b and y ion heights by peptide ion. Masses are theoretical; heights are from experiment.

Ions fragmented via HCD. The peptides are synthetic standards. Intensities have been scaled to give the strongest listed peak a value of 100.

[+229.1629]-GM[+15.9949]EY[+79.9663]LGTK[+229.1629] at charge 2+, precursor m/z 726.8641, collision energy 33
[
376.276:100 (y1),
534.345:83 (y3),
287.192:67 (b1),
647.429:38 (y4),
890.459:38 (y5),
477.323:36 (y2),
434.227:35 (b2),
563.270:34 (b3),
1019.501:15 (y6),
806.299:13 (b4),
919.383:13 (b5),
1077.453:12 (b7),
976.405:10 (b6)
]

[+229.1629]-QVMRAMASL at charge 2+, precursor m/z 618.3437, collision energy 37
[
219.134:100 (y2),
358.229:98 (b1),
878.459:88 (y8),
372.723:79 (b4++),
457.297:73 (b2),
473.762:62 (b6++),
552.796:62 (b8++),
509.280:56 (b7++),
132.102:38 (y1),
588.338:38 (b3),
779.390:31 (y7),
408.242:19 (b5++),
946.516:10 (b6)
]

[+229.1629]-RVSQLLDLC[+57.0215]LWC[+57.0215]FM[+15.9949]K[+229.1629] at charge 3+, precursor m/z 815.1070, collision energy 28
[
521.316:100 (b7++),
657.874:78 (b9++),
714.416:51 (b10++),
830.410:43 (y4),
670.380:29 (y3),
376.276:28 (y1),
1016.490:28 (y5),
1041.625:27 (b7),
577.858:24 (b8++),
807.455:21 (b11++),
523.311:19 (y2),
1427.824:18 (b10),
887.471:16 (b12++),
700.430:14 (b4),
463.803:10 (b6++),
1314.740:10 (b9),
1154.709:9 (b8),
415.709:8 (y4++),
407.261:7 (b5++),
1129.574:7 (y6),
508.748:6 (y5++),
926.598:6 (b6),
813.514:5 (b5),
1289.604:5 (y7),
1402.688:5 (y8),
1613.903:5 (b11),
335.693:4 (y3++),
961.005:4 (b13++),
350.719:3 (b4++),
386.271:2 (b1),
1034.523:2 (b14++),
1517.715:1 (y9)
]

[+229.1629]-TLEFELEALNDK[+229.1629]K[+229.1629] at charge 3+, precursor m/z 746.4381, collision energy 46
[
573.345:100 (b3),
849.456:85 (b5),
331.218:71 (b1),
376.276:43 (y1),
444.302:40 (b2),
720.413:40 (b4),
962.540:29 (b6),
1091.582:24 (b7),
367.270:23 (y2++),
733.534:22 (y2),
1162.619:10 (b8),
1146.725:8 (y6),
573.866:7 (y6++),
848.561:5 (y3),
1075.688:4 (y5),
424.784:3 (y3++),
1504.773:3 (b11)
]

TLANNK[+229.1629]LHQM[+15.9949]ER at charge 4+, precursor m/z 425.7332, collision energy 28
[
495.931:100 (y10+++),
533.626:15 (y11+++),
472.252:9 (y9+++),
215.139:6 (b2),
579.255:3 (y4),
175.119:2 (y1),
358.661:2 (y5++),
434.238:2 (y8+++),
716.314:2 (y5)
]

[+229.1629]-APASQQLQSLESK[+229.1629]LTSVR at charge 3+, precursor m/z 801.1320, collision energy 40
[
301.207:100 (b1),
469.297:52 (b3),
684.388:40 (b5),
175.119:39 (y1),
556.329:37 (b4),
812.446:35 (b6),
1019.641:15 (y7),
510.324:14 (y7++),
575.351:13 (y5),
1051.094:13 (y17++),
1348.800:12 (y10),
361.219:11 (y3),
462.267:11 (y4),
925.530:11 (b7),
1148.684:11 (y8),
398.260:7 (b2),
674.904:7 (y10++),
1476.858:6 (y11),
274.187:5 (y2),
738.933:5 (y11++),
932.609:5 (y6),
1261.768:5 (y9),
631.388:4 (y9++),
859.504:4 (y13++),
967.049:4 (y15++),
1053.589:4 (b8),
574.845:3 (y8++),
1589.942:3 (y12),
466.808:2 (y6++),
914.022:2 (b13++),
970.565:2 (b14++),
1064.604:2 (b16++),
1114.139:2 (b17++)
]

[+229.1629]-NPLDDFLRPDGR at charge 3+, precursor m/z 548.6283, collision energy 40
[
232.140:100 (y2),
344.213:64 (b1),
784.404:37 (b5),
430.741:35 (y7++),
444.220:29 (y4),
488.254:19 (y8++),
669.377:19 (b4),
650.836:16 (y11++),
706.872:11 (b10++),
175.119:10 (y1),
931.472:8 (b6),
554.350:6 (b3),
441.266:5 (b2),
222.614:3 (y4++),
347.167:3 (y3),
600.832:3 (b8++),
300.664:2 (y5++),
357.206:2 (y6++),
1044.556:2 (b7),
545.767:1 (y9++),
602.309:1 (y10++)
]

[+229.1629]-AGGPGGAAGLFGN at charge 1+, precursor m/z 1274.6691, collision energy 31
[
697.383:100 (b7),
938.526:79 (b10),
768.420:78 (b8),
825.442:77 (b9),
626.346:55 (b6),
415.250:48 (b3),
1085.594:41 (b11),
301.207:29 (b1),
358.229:22 (b2),
569.324:22 (b5),
860.426:21 (y10),
1142.616:13 (b12),
917.448:10 (y11),
974.469:8 (y12),
512.303:6 (b4),
337.151:4 (y3)
]

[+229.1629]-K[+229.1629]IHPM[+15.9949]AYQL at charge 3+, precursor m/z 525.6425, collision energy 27
[
658.383:100 (b7++),
419.289:61 (b3++),
722.413:46 (b8++),
576.852:40 (b6++),
541.333:17 (b5++),
132.102:14 (y1),
260.160:14 (y2),
738.349:5 (y6),
837.571:3 (b3),
350.760:2 (b2++),
423.224:2 (y3),
467.816:1 (b4++)
]

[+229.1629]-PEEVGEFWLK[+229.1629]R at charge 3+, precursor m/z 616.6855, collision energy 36
[
489.808:100 (y5++),
870.441:100 (b6),
837.469:89 (b10++),
175.119:67 (y1),
1017.509:50 (b7),
585.308:44 (b3),
632.374:39 (y8++),
696.896:28 (y9++),
741.398:28 (b5),
456.266:22 (b2),
684.377:22 (b4),
1164.673:22 (y7),
761.417:17 (y10++),
416.274:11 (y4++),
582.840:11 (y7++),
978.609:11 (y5),
1203.588:11 (b8),
1263.741:11 (y8),
532.377:6 (y2),
645.461:6 (y3),
1107.651:6 (y6),
1316.672:6 (b9),
1392.784:6 (y9),
1521.826:6 (y10)
]